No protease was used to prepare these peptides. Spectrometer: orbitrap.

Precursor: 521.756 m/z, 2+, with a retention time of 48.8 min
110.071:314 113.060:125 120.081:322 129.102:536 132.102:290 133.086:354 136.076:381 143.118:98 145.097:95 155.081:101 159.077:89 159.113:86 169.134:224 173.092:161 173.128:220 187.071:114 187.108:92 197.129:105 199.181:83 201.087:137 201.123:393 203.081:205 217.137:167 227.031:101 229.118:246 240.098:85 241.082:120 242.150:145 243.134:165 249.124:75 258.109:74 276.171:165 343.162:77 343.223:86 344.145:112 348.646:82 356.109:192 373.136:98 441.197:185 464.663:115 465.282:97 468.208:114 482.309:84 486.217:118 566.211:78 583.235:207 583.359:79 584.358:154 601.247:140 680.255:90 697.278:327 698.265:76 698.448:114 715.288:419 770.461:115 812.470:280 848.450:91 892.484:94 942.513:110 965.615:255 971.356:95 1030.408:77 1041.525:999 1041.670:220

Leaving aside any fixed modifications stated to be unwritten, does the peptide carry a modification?
No reportable modification.

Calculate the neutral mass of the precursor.
It is 1041.497 Da, since (m/z − 1.00728) × 2 gives that value.

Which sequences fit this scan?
{"QEDLDNPVL": "firm"}

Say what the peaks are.
y1 (132.102) | b2 (258.109) | b3 (373.136) | b4 (486.217) | b5 (601.247) | b6 (715.288) | b2-H2O (240.098) | b2-NH3 (241.082) | b3-NH3 (356.109) | b4-H2O (468.208) | b5-H2O (583.235) | b6-H2O (697.278) | b6-NH3 (698.265) | int(LDN) (343.162) | int(DLD) (344.145)